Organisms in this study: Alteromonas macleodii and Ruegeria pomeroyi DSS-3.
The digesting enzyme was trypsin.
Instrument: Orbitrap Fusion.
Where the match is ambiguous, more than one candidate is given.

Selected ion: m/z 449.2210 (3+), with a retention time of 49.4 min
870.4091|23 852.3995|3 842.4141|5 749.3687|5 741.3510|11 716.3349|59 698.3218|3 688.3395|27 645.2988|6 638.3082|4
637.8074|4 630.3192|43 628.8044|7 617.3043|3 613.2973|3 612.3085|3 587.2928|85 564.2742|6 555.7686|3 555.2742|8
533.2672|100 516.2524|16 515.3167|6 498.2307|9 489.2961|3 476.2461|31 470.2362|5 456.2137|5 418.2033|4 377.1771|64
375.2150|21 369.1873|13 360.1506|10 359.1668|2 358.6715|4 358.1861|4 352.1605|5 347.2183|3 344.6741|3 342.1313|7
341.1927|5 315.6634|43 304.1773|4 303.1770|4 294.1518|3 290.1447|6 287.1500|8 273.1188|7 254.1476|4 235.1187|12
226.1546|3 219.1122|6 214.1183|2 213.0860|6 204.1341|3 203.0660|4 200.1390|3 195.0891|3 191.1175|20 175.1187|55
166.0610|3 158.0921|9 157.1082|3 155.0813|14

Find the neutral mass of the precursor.
Neutral mass: 1344.641 Da; formula: (m/z − 1.00728) × 3.

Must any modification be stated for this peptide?
No.

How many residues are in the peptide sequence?
12 residues long.

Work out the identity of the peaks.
{"175.1187": "y1+ +R", "290.1447": "y2+ +D", "377.1771": "y3+ +S", "476.2461": "y4+ +V", "533.2672": "y5+ +G", "630.3192": "y6+ +P", "315.6634": "y6++", "564.2742": "y10++", "637.8074": "y11++ +F", "219.1122": "b2+ +AF", "375.2150": "b3+ +R", "587.2928": "b5+ +PD", "294.1518": "b5++", "716.3349": "b6+ +E", "358.6715": "b6++", "870.4091": "b8+ +PG", "157.1082": "y1-H2O+", "158.0921": "y1-NH3+", "273.1188": "y2-NH3+", "359.1668": "y3-H2O+", "360.1506": "y3-NH3+", "612.3085": "y6-H2O+", "613.2973": "y6-NH3+", "741.3510": "y7-H2O+", "555.2742": "y10-H2O++", "628.8044": "y11-H2O++", "358.1861": "b3-NH3+", "698.3218": "b6-H2O+", "852.3995": "b8-H2O+", "191.1175": "a2+", "347.2183": "a3+", "688.3395": "a6+", "842.4141": "a8+", "155.0813": "internal PG", "203.0660": "internal SD", "213.0860": "internal PD", "254.1476": "internal PGV", "304.1773": "internal FR", "342.1313": "internal PDE", "369.1873": "internal RPD", "498.2307": "internal RPDE", "516.2524": "internal FRPD", "638.3082": "y11++ isotope"}

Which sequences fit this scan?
{"AFRPDEPGVSDR": "99%"}

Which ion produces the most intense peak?
Ion y5+ is the peak at m/z 533.2672: the last 5 residues (GVSDR), charge 1+.

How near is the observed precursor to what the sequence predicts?
Calc. m/z 449.2214, error -0.8 ppm.

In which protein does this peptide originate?
ATPase, MoxR family (SPO0139, Q5LWU6, Ruegeria pomeroyi), residues 243 to 254.

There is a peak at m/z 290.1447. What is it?
m/z 290.1447, ion y2+, the last 2 residues (DR), charge 1+.